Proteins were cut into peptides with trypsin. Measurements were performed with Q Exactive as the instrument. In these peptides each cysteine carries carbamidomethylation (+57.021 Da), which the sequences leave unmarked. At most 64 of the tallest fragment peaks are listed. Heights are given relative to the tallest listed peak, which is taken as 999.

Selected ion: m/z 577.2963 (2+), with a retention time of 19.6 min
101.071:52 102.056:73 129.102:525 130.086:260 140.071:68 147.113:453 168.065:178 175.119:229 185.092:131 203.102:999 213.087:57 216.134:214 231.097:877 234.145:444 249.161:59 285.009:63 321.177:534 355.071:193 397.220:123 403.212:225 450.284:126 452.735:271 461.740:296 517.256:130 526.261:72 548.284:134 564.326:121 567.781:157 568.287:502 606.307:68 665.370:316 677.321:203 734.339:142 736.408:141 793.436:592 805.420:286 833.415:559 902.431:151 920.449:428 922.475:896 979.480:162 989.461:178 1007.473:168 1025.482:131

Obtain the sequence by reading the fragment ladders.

The precursor at m/z 577.2963 with charge 2+ has a neutral mass of 1152.578 Da.

y series | from C-terminus | start H2O + H+ (19.018):
y1 147.113: +128.095 = K
y2 234.145: +87.032 = S
y3 321.177: +87.032 = S
y(n) 606.307: +285.130 = perhaps E + R, or V + W (order unknown)
From the final y ion to the full peptide (MH+): 547.28 = a gap, left open

Stepping through the b ions from the N-terminus, beginning from a proton (1.007):
b(n) 548.284: +547.277 = a gap, left open
b(n) 677.321: +129.037 = E
b(n) 734.339: +57.018 = G
b(n) 833.415: +99.076 = V
b(n) 920.449: +87.034 = S
b(n) 1007.473: +87.024 = S
Between the last b ion and the whole peptide (MH+ - H2O): 128.10 = K

These steps get as far as {547.277}EGVSSK, leaving the gaps open.

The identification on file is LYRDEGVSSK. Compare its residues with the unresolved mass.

547.277 = LYRD (calculated 547.275)
The whole peptide comes to 1152.578 Da, against 1152.578 measured.

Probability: 0.99
Peak labels:
y1 147.113
y2 234.145
y3 321.177
y6 606.307
b4 548.284
b5 677.321
b6 734.339
b7 833.415
b8 920.449
b9 1007.473
y1-H2O 129.102
y1-NH3 130.086
y2-H2O 216.134
y4-NH3 403.212
b8-H2O 902.431
b9-H2O 989.461
a2 249.161
a7 805.420
a9 979.480
p-H2O++ 568.287
immonium E 102.056